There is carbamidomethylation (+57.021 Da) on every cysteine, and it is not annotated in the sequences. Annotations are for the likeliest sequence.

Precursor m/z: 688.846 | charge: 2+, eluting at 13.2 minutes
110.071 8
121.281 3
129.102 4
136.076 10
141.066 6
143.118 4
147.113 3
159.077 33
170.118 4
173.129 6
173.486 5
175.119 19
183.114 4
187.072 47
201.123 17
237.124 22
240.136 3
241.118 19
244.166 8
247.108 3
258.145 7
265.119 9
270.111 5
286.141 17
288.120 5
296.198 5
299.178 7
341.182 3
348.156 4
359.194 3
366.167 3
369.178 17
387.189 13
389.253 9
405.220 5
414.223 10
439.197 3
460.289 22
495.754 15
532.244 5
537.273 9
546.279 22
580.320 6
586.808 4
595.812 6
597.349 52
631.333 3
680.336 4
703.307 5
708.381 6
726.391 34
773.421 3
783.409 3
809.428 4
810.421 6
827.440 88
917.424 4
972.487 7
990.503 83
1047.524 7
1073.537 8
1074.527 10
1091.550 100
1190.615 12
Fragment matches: 175.119 y1 | 389.253 y2 | 460.289 y3 | 597.349 y4 | 726.391 y5 | 827.440 y6 | 414.223 y6^2+ | 990.503 y7 | 495.754 y7^2+ | 1091.550 y8 | 546.279 y8^2+ | 1190.615 y9 | 595.812 y9^2+ | 631.333 y10^2+ | 187.072 b2 | 286.141 b3 | 387.189 b4 | 580.320 y4-NH3 | 708.381 y5-H2O | 809.428 y6-H2O | 810.421 y6-NH3 | 405.220 y6-H2O^2+ | 972.487 y7-H2O | 1073.537 y8-H2O | 1074.527 y8-NH3 | 537.273 y8-H2O^2+ | 586.808 y9-H2O^2+ | 369.178 b4-H2O | 532.244 b5-H2O | 159.077 a2 | 258.145 a3 | 359.194 a4 | 680.336 p-NH3^2+ | 173.129 int VT-CO | 183.114 int VT-H2O | 201.123 int VT | 237.124 int TY-CO | 247.108 int TY-H2O | 265.119 int TY | 348.156 int TYT-H2O | 366.167 int TYT | 439.197 int TEHA | 110.071 immonium H | 136.076 immonium Y
Interpretation: DAVTYTEHAK[hydroxyisobutyryl]R 0.90
Modifications: hydroxyisobutyrylation on K10
Formula: C59H93N17O21
Share of listed intensity explained: 88%
Bonds covered: 10 of 10
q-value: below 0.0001
Measured neutral mass: 1375.677 Da
Stretches of unproven order: none

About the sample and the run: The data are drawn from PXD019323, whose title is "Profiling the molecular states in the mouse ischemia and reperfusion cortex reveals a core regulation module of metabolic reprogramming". The sample material stems from Mus musculus. Protease: trypsin. Acquired on Q Exactive Plus with HCD.